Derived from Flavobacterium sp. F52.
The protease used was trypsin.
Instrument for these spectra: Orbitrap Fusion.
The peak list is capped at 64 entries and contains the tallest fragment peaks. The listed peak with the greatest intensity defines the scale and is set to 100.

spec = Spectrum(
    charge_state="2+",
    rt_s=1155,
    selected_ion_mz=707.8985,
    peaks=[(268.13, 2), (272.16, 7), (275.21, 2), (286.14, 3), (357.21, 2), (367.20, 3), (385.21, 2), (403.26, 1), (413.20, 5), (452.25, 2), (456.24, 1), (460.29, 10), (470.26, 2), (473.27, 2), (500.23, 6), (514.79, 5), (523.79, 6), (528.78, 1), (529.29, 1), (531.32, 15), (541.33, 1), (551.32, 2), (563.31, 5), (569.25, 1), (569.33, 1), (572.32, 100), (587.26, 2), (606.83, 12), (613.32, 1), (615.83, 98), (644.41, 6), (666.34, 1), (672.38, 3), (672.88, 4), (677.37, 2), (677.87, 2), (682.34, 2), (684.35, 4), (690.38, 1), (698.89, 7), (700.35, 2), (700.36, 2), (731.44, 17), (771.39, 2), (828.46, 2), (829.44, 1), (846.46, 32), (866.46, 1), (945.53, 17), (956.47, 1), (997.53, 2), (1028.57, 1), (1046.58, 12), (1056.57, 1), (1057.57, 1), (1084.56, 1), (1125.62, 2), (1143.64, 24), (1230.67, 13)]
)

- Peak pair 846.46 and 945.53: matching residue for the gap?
  The gap comes to 99.07. The residue that fits is valine (V), residue mass 99.07.

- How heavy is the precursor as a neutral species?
  1413.782 Da [(m/z − 1.00728) × 2].

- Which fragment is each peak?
  - 572.32: y11++
- 615.83: y12++
- 846.46: y8
- 1143.64: y11
- 731.44: y7
- 945.53: y9
- 531.32: y5
- 1230.67: y12
- 606.83: y12-H2O++
- 1046.58: y10
- 460.29: y4
- 272.16: b3
- 698.89: p-H2O++
- 644.41: y6
- 500.23: PTVDS internal
- 523.79: y10++
- 514.79: y10-H2O++
- 413.20: PTVD internal
- 563.31: y11-H2O++
- 672.88: y13++ isotope
- 684.35: b7
- 286.14: SPT internal
- 672.38: y13++
- 771.39: b8
- 385.21: SPTV internal
- 551.32: b6-H2O
- 828.46: y8-H2O
- 268.13: SPT-H2O internal
- 470.26: b5
- 275.21: y2
- 357.21: y7-H2O++
- 1125.62: y11-H2O
- 473.27: y9++
- 452.25: b5-H2O
- 569.33: b6
- 403.26: y3
- 829.44: y8-NH3
- 666.34: b7-H2O
- 613.32: PTVDSI internal
- 541.33: a6
- 866.46: b9-H2O
- 1028.57: y10-H2O

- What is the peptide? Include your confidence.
  AISPTVDSIAGQKK (confidence 99%)